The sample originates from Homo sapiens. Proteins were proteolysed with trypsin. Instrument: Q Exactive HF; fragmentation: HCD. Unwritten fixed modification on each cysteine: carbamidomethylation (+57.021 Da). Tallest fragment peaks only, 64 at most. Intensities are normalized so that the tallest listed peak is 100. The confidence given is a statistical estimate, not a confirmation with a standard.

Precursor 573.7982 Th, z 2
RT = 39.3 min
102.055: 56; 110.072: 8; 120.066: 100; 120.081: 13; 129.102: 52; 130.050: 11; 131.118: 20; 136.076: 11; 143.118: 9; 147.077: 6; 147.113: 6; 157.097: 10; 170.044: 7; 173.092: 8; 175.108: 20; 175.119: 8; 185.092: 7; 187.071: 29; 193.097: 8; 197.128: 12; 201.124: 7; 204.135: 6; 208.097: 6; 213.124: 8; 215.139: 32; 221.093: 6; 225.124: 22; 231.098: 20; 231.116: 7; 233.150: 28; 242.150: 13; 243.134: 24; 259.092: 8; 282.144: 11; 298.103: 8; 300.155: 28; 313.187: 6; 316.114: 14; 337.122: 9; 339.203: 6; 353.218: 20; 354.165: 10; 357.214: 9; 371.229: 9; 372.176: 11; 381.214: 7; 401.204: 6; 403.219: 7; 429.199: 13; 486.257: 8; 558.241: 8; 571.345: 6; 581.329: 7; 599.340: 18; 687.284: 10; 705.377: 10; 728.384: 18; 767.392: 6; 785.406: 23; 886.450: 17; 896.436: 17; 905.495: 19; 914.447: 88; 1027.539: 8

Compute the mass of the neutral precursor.
Mass (neutral) 1145.582 Da, computed as (m/z − 1.00728) × 2.

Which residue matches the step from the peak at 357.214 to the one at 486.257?
The gap equals 129.043 and corresponds to glutamate (E), which has a residue mass of 129.043.

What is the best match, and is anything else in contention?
{"KVEELEGEIT": "99%"}

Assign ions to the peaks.
120.066 y1, 233.150 y2, 357.214 b3, 486.257 b4, 599.340 b5, 728.384 b6, 785.406 b7, 914.447 b8, 1027.539 b9, 102.055 y1-18, 215.139 y2-18, 401.204 y4-18, 339.203 b3-18, 581.329 b5-18, 767.392 b7-18, 896.436 b8-18, 571.345 a5, 886.450 a8, 187.071 internal-EG, 225.124 internal-EL-18, 231.098 internal-EE-28, 243.134 internal-EL, 259.092 internal-EE, 282.144 internal-LEG-18, 298.103 internal-EGE-18, 300.155 internal-LEG, 316.114 internal-EGE, 354.165 internal-EEL-18, 372.176 internal-EEL, 429.199 internal-ELEG

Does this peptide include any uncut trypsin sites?
Uncut after K1; total 1.

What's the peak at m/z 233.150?
Identity of m/z 233.150: y2 - the last 2 residues (IT), charge 1+.

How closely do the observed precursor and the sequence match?
The deviation from the calculated m/z of 573.7981 is +0.2 ppm.